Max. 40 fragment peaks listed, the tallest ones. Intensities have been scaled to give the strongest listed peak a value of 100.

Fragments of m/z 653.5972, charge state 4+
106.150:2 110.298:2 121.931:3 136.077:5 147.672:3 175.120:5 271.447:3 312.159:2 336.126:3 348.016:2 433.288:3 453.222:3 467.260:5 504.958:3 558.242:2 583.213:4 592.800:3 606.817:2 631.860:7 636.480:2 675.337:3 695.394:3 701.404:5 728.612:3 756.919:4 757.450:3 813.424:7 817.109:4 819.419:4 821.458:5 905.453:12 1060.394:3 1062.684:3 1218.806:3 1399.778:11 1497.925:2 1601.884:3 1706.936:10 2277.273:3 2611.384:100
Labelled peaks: 136.077 -> immonium Y | 175.120 -> y1+ | 336.126 -> b3+ | 453.222 -> y8++ | 467.260 -> y10+++ | 504.958 -> y11+++ | 606.817 -> b8++ | 631.860 -> y9++ | 675.337 -> b9++ | 756.919 -> y11++ | 821.458 -> y12++ | 905.453 -> y8+ | 1399.778 -> y10+ | 1706.936 -> b10+ | 2611.384 -> precursor+
Suggested sequence: YGDYNK(tmt)EIHK(tmt)PGYLANDR
Assignment confidence: 0.90
Next best: none found
Modifications: a TMT 6/10/11-plex tag on K6 and a TMT 6/10/11-plex tag on K10; Formula: C112[13C]8H181N29[15N]2O34; Calculated mass: 2610.3596 Da; Precursor error: +0.0 ppm; Share of listed intensity explained: 70%; Bonds covered: 7 of 17; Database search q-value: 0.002; Neutral mass: 2610.360 Da

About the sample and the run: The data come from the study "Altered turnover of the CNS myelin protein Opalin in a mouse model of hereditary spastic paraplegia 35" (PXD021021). The sample analysed here came from Mus musculus. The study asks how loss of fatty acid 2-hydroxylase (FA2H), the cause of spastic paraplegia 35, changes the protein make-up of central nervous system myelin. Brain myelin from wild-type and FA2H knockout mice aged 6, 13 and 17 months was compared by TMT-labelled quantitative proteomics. Conditions of this sample: material: brain myelin; mixed conditions: wild type and FA2H knockout at 6, 13 and 17 months. Protein digestion was performed with trypsin. Spectra from LTQ Orbitrap Velos. Where isotope peaks gave a fragment's charge, it was converted to its singly charged m/z.